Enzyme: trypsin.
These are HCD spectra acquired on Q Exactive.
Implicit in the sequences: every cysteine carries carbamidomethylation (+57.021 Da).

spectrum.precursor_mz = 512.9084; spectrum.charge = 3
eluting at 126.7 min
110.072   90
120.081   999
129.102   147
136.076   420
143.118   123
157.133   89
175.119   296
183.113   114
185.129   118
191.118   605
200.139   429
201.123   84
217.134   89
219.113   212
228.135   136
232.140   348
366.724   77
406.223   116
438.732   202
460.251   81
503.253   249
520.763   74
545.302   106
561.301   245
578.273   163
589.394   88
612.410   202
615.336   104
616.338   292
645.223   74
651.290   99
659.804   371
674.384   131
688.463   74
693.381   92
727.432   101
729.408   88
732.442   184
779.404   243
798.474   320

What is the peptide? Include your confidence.
AFYDDNHITIDGR
Confidence in the match: 0.99

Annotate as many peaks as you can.
mz,ion
110.072,imm H
120.081,imm F
136.076,imm Y
175.119,y1
191.118,a2
219.113,b2
232.140,y2
406.223,y7 2+
460.251,y4
520.763,y9 2+
561.301,y5
578.273,y10 2+
651.290,y11-NH3 2+
659.804,y11 2+
674.384,y6